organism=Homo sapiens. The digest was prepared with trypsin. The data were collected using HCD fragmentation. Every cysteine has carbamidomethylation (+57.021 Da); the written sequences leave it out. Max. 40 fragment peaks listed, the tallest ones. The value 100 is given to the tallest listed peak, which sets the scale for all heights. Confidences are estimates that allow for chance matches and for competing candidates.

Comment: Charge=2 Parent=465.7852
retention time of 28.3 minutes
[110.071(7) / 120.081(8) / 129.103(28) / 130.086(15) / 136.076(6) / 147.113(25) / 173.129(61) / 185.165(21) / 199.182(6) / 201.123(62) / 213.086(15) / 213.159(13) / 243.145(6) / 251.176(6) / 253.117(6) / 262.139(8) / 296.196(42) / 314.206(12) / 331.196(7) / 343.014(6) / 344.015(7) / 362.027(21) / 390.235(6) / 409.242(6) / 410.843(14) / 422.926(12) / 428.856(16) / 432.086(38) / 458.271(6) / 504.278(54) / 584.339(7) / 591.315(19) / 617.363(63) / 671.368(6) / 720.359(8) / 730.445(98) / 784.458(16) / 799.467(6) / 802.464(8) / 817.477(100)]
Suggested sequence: ISLLNKDK
Posterior probability: 0.99
PTMs: none | Calculated mass: 929.5546 Da | Bond coverage: 7 of 7 | Protein match: Cyclin-dependent kinase 2-interacting protein (CINP, Q9BW66) | Species: Homo sapiens | Precursor neutral mass: 929.556 Da
Labelled peaks: 129.103 = y1-H2O; 130.086 = y1-NH3; 147.113 = y1; 173.129 = a2; 201.123 = b2; 243.145 = int(NK); 262.139 = y2; 296.196 = b3-H2O; 314.206 = b3; 390.235 = y3; 409.242 = y7(2+); 504.278 = y4; 617.363 = y5; 730.445 = y6; 784.458 = b7; 799.467 = y7-H2O; 817.477 = y7